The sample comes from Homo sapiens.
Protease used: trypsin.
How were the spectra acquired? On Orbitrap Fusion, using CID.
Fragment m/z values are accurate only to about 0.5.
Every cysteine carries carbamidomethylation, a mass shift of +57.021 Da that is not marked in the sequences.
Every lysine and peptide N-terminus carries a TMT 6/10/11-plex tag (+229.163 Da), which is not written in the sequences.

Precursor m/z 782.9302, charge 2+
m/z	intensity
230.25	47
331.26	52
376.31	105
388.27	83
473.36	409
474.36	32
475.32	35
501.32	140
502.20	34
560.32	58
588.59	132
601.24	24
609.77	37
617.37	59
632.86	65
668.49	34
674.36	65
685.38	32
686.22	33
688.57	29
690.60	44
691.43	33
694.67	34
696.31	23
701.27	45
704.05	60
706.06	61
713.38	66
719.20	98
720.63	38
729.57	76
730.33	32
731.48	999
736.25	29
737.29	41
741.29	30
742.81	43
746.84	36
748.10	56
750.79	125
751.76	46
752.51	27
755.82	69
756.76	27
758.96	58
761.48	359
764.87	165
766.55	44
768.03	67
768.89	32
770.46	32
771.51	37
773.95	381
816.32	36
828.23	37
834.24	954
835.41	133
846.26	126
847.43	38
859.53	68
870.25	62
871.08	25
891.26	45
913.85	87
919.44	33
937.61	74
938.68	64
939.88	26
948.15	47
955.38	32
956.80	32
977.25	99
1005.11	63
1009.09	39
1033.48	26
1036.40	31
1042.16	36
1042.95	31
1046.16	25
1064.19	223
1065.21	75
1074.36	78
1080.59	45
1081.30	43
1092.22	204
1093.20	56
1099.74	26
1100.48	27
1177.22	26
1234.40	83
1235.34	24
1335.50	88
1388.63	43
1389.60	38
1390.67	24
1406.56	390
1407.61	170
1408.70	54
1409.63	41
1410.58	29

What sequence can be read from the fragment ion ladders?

For precursor m/z 782.9302 and charge 2+: neutral mass 1563.846 Da.

The y series goes from the C-terminus, and its starting value is water plus a proton (19.018):
y1 376.31: +357.29 = K(+229.16)
y? 674.36: +298.05 = a gap that this step does not resolve
y? 731.48: +57.12 = G
y? 846.26: +114.78 = D
y? 977.25: +130.99 = M
y? 1064.19: +86.94 = S
y? 1234.40: +170.21 = a mass that would fit A + V, or G + L/I
From the last y ion to the intact peptide (MH+): 330.45 = T with the terminal +229.16

b ions, from the N-terminus, starting at a proton (1.007):
b2 388.27: +387.26 = a mass that would fit A + S, or G + T, after taking off the terminal +229.16
b3 501.32: +113.05 = L/I
b5 719.20: +217.88 = a mass that would fit A + F, or A + M(+15.99), or M + S
b6 834.24: +115.04 = D
b7 891.26: +57.02 = G
b8 948.15: +56.89 = G
b10 1092.22: +144.07 = a mass that would fit G + S
From the last b ion up to MH+ less water: 454.62 = a mass that would fit K(+229.16) + P

Given the precursor mass, the b ion at 388.27 and the y ion at 1234.40 break bonds that are 56.81 apart: G
Given the precursor mass, the b ion at 1092.22 and the y ion at 376.31 break bonds that are 97.33 apart: P

Result: TGLSMDGG<144.07>PK, incomplete where a mass is shown. I and L are not distinguished.

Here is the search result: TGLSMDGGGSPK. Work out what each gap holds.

Gap 144.07 -> GS (144.053)
Total: 1563.833 Da calculated, 1563.846 Da from the precursor.

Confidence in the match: 0.90
Fragment annotation:
y1 +K 376.31
y5 674.36
y6 +G 731.48
y7 +D 846.26
y8 +M 977.25
y9 +S 1064.19
y11 +GL 1234.40
b2 +TG 388.27
b3 +L 501.32
b5 +SM 719.20
b6 +D 834.24
b7 +G 891.26
b8 +G 948.15
b10 +GS 1092.22
y7-H2O 828.23
b5-H2O 701.27
b6-H2O 816.32
b10-H2O 1074.36
y2 or a3 473.36
precursor-H2O++ 773.95
b3 isotope 502.20
b6 isotope 835.41
y7 isotope 847.43
y9 isotope 1065.21
b10 isotope 1093.20
y11 isotope 1235.34